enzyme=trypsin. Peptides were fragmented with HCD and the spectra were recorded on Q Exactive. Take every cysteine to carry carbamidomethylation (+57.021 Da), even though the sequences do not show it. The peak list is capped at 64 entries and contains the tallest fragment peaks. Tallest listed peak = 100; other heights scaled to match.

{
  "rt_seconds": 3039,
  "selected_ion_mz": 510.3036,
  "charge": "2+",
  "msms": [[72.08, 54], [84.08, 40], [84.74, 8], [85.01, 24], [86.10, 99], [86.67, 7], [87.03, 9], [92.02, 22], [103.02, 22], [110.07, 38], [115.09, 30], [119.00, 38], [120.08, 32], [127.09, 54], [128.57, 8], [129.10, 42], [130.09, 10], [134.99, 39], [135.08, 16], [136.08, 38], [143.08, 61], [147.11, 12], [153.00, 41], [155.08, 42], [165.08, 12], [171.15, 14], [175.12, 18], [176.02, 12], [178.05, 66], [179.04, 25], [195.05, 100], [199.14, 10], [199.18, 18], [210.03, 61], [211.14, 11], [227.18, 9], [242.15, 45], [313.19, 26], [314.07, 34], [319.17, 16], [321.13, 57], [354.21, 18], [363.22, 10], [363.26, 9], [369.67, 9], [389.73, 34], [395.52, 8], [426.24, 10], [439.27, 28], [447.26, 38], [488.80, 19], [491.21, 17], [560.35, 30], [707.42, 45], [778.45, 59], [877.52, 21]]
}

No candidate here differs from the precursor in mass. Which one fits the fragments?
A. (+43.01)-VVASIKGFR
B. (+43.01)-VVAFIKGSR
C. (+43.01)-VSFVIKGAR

Choice B ((+43.01)-VVAFIKGSR). Matched b and y ions per candidate: 10 for A, 13 for B and 4 for C.

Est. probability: 0.85
Peak labels: {"175.12": "y(1)", "319.17": "y(3)", "447.26": "y(4)", "560.35": "y(5)", "707.42": "y(6)", "354.21": "y(6)^2", "778.45": "y(7)", "389.73": "y(7)^2", "877.52": "y(8)", "439.27": "y(8)^2", "143.08": "b(1)", "242.15": "b(2)", "313.19": "b(3)", "115.09": "a(1)", "72.08": "Imm-V", "84.08": "Imm-K-NH3", "86.10": "Imm-L/I", "120.08": "Imm-F"}